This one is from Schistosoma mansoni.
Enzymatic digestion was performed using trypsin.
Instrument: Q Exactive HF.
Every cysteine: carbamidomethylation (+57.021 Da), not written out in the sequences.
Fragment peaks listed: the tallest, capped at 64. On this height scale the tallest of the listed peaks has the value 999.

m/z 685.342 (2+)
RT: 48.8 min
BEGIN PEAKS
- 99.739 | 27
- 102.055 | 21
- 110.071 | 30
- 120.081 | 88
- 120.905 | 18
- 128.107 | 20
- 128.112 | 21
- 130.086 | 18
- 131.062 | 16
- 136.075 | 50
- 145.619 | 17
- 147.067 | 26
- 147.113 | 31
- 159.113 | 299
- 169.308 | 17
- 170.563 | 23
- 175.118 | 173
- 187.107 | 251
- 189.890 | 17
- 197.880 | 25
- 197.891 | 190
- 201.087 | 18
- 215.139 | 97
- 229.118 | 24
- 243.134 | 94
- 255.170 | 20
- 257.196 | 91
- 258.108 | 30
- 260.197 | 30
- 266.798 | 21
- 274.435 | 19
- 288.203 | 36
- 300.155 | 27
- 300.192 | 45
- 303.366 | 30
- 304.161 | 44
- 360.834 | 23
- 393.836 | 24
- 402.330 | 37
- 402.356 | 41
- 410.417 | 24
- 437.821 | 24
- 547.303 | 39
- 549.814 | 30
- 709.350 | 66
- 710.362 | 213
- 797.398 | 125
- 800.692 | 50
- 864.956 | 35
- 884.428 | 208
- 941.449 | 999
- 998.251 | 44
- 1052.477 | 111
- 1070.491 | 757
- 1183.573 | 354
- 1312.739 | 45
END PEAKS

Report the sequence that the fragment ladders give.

The precursor at m/z 685.342, charge 2+, has a neutral mass of 1368.669 Da.

y series, C-terminal end first, starting from the mass of water plus a proton (19.018):
y1 175.118: +156.100 = R
y2 288.203: +113.085 = L/I
y4 547.303: +259.100 = a gap (could be C(+57.02) + V, or M + Q, in either order)
y5 710.362: +163.059 = Y
y6 797.398: +87.036 = S
y7 884.428: +87.030 = S
y8 941.449: +57.021 = G
y9 1070.491: +129.042 = E
y10 1183.573: +113.082 = L/I
What remains between the final y ion and the whole peptide (MH+)? 186.10 = a gap (could be S + V, in either order)

Start at 1.007 (a proton) and follow the b series from the N-terminus:
b2 187.107: +186.100 = a gap (could be S + V, in either order)
b3 300.192: +113.085 = L/I

Together the steps give [gap 186.100]LEGSSY[gap 259.100]LR, with each open stretch written as its mass. Read L as L or I.

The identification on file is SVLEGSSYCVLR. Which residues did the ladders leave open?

186.100 Da is SV, whose residues add up to 186.100.
259.100 Da is C(+57.02)V, whose residues add up to 259.099.
The peptide's calculated mass is 1368.671 Da.

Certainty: 99%
Peak identities:
102.055  imm. E
136.075  imm. Y
159.113  a2
175.118  y1
187.107  b2
215.139  int. LE-CO
243.134  int. LE
288.203  y2
300.155  int. LEG
300.192  b3
547.303  y4
710.362  y5
797.398  y6
884.428  y7
941.449  y8
1052.477  y9-H2O
1070.491  y9
1183.573  y10